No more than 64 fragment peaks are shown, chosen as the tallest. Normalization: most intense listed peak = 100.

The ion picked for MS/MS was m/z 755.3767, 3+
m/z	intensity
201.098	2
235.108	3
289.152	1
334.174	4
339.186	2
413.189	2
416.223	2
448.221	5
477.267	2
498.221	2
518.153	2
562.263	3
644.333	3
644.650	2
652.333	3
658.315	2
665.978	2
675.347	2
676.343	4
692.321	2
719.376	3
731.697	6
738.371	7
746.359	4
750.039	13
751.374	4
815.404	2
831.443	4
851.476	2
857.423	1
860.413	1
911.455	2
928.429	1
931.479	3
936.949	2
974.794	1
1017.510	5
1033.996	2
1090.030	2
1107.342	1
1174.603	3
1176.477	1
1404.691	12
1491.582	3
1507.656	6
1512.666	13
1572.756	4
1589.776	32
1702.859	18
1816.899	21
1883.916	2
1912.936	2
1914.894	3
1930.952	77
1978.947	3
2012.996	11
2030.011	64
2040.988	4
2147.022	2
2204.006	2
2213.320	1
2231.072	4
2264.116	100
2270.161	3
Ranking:
1. AYVNNLNATEEK(+86.04)YHEALAK 0.90
PTMs: hydroxyisobutyrylation on K12
Monoisotopic mass: 2263.1121 Da
Precursor mass error: -1.7 ppm
Share of listed intensity explained: 76%
Protein's organism: Mus musculus
Measured neutral mass: 2263.108 Da
Cleavage: one end was not made by the enzyme
Annotation: 831.44 (y7) | 416.22 (y7²⁺) | 1174.60 (y9) | 652.33 (y10²⁺) | 1404.69 (y11) | 738.37 (y12²⁺) | 1589.78 (y13) | 1702.86 (y14) | 1816.90 (y15) | 1930.95 (y16) | 2030.01 (y17) | 731.70 (y18³⁺) | 235.11 (b2) | 334.17 (b3) | 448.22 (b4) | 562.26 (b5) | 675.35 (b6) | 860.41 (b8) | 1572.76 (y13-NH3) | 1912.94 (y16-H2O) | 2013.00 (y17-NH3) | 658.32 (b6-NH3) | 2264.12 (p)

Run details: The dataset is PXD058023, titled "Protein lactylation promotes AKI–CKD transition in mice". The biological source of the sample is Mus musculus. Proteolysis: trypsin. Measurements were performed with timsTOF Pro as the instrument. Charge deconvolution was applied to those fragments whose charge was readable.